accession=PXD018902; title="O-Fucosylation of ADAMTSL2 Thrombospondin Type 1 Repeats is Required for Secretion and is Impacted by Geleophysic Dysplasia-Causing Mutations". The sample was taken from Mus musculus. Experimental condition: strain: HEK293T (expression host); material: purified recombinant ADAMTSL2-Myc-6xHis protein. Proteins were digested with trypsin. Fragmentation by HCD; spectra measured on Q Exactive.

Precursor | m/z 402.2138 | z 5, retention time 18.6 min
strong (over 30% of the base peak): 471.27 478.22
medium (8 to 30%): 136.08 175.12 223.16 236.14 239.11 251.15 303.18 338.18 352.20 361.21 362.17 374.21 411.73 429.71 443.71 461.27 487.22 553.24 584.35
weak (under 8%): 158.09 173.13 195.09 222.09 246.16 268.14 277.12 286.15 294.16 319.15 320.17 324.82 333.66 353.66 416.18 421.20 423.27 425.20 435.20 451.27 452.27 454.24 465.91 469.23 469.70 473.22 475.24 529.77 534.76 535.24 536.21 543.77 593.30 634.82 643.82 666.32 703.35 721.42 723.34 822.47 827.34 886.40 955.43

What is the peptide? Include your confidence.
#1 KGN(deam)N(deam)HLGYSLVTHIPAGAR (fairly high)

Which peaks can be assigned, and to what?
Y immonium at 136.08; y1-NH3 at 158.09; y1 at 175.12; int HL-CO at 223.16; y5(2+) at 236.14; int TH at 239.11; y2 at 246.16; int HL at 251.15; b5(2+) at 277.12; y3-NH3 at 286.15; y3 at 303.18; int VTH-H2O at 320.17; b6(2+) at 333.66; int VTH at 338.18; int THI at 352.20; b7-NH3(2+) at 353.66; y7(2+) at 361.21; b7(2+) at 362.17; y4 at 374.21; y8(2+) at 411.73; b4 at 416.18; b8(2+) at 443.71; int LVTH at 451.27; y9-H2O(2+) at 452.27; y5-NH3 at 454.24; y9(2+) at 461.27; y5 at 471.27; b13(3+) at 475.24; b9-H2O(2+) at 478.22; b9(2+) at 487.22; b10-H2O(2+) at 534.76; b5-NH3 at 536.21; b10(2+) at 543.77; b5 at 553.24; y6 at 584.35; b11(2+) at 593.30; b12-H2O(2+) at 634.82; b12(2+) at 643.82; b6 at 666.32; b13-H2O(2+) at 703.35; y7 at 721.42; b7 at 723.34; b8 at 886.40; b9-H2O at 955.43

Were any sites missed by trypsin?
Total missed: 1 (after K1).

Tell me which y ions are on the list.
y1, y2, y3, y4, y5, y6, y7, y8 and y9.